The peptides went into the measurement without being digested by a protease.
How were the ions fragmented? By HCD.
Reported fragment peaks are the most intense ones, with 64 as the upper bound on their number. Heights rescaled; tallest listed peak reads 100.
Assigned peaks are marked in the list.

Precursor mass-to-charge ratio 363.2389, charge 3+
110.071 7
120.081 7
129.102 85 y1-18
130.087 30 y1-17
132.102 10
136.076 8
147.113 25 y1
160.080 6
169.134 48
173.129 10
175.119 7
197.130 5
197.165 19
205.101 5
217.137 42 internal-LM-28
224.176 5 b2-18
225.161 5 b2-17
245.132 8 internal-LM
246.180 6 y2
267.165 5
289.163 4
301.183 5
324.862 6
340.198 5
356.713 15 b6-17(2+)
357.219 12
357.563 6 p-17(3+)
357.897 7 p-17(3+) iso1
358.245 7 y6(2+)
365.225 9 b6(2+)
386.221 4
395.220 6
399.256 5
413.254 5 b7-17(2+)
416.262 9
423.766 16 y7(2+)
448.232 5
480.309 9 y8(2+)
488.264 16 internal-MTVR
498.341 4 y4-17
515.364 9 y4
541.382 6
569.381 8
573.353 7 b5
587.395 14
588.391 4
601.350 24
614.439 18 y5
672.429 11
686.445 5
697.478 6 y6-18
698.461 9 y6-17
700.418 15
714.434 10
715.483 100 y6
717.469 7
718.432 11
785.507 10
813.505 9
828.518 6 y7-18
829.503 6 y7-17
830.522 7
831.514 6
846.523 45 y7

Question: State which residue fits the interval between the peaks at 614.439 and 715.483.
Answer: Gap 101.044: threonine (T), residue mass 101.048.

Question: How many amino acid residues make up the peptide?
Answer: It has 9 residues.

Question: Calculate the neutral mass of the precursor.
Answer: Result 1086.695 Da; calc: (m/z − 1.00728) × 3.

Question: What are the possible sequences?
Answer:
  KLMTVRIVK (confidence 0.99)

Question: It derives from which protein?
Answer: Small ribosomal subunit protein uS7 (RPS5, P46782), residues 86 to 94.

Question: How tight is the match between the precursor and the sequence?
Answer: The theoretical value, m/z 363.2389, yields a relative error of +0.1 ppm.

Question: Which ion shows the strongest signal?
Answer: m/z 715.483 is identified as y6, representing the last 6 residues (TVRIVK), charge 1+.